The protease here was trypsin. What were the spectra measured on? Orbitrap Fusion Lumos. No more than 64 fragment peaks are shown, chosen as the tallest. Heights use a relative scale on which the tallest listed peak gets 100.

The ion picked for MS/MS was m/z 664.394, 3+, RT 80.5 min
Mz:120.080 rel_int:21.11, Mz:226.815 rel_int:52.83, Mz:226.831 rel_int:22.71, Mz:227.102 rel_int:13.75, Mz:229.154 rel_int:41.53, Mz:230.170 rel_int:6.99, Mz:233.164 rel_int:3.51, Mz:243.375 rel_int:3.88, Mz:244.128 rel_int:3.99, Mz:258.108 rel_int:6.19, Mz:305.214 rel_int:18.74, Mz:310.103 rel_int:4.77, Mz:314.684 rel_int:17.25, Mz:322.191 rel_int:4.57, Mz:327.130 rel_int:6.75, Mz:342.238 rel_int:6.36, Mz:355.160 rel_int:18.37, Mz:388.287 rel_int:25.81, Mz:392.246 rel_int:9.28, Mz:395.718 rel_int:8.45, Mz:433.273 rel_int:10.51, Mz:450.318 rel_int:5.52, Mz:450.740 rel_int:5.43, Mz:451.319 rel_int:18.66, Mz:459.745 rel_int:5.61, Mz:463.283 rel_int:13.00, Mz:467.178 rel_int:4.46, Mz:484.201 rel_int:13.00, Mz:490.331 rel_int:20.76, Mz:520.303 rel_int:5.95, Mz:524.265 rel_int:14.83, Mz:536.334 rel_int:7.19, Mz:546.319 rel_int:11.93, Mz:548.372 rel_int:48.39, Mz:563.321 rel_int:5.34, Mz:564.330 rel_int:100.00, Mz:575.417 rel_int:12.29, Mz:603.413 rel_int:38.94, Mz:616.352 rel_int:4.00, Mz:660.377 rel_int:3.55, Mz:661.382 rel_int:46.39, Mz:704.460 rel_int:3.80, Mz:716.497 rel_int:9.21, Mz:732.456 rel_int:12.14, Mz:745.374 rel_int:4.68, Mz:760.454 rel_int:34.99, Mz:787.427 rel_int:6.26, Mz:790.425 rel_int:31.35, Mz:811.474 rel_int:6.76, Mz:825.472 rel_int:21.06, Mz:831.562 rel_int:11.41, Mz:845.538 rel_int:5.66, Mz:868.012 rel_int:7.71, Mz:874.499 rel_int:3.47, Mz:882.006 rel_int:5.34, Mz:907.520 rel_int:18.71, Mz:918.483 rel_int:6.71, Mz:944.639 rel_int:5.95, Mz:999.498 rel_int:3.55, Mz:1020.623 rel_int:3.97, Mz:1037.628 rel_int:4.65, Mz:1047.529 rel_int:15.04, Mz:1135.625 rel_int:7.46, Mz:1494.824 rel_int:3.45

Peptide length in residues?
Residues: 13.

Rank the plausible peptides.
[+304.2071]-SATPEQELGK[+304.2071]LPL
Estimated probability: 99%
Close rivals: -

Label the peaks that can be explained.
564.33 b3
661.38 b4
229.15 y2
603.41 internal-LGK[+304.2071]
790.43 b5
825.47 b10++
305.21 cleaved tag
355.16 internal-PEQ
1047.53 b7
463.28 b2
484.20 internal-PEQE
732.46 internal-ELGK[+304.2071]
546.32 b3-H2O
831.56 y5
392.25 b1
716.50 internal-LGK[+304.2071]L
536.33 a3
918.48 b6
342.24 y3
944.64 y6
882.01 b11++

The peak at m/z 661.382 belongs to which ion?
You are looking at b4 at m/z 661.382, which corresponds to the first 4 residues (SATP), charge 1+.